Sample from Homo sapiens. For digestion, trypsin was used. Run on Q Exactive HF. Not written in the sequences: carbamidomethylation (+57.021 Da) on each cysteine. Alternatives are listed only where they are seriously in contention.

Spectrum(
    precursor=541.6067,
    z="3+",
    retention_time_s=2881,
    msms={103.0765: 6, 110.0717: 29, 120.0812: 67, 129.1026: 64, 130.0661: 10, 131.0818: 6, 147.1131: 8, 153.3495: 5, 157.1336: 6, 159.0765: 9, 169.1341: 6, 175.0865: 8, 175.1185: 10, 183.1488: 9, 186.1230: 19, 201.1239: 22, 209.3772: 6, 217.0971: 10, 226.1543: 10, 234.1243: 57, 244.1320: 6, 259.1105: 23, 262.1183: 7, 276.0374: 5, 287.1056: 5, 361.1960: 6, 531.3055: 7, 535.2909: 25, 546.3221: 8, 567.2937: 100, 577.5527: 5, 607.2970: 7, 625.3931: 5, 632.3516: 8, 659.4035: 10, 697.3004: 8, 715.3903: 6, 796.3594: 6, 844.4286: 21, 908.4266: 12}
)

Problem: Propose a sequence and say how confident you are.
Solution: NFDIPKEM(ox)TGIWR
Estimated confidence: 99%

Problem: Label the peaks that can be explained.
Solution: y9++ (567.2937); imm. F (120.0812); a2 (234.1243); y9-CH4SO++ (535.2909); b7 (844.4286); y7 (908.4266); int(PK) (226.1543); y1 (175.1185); int(TG) (159.0765); y5 (632.3516); b2 (262.1183); y4 (531.3055); b6 (715.3903); y2 (361.1960); int(TG-CO) (131.0818)

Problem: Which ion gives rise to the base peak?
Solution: m/z 567.2937 corresponds to y9++, i.e. the last 9 residues (PKEMTGIWR), charge 2+.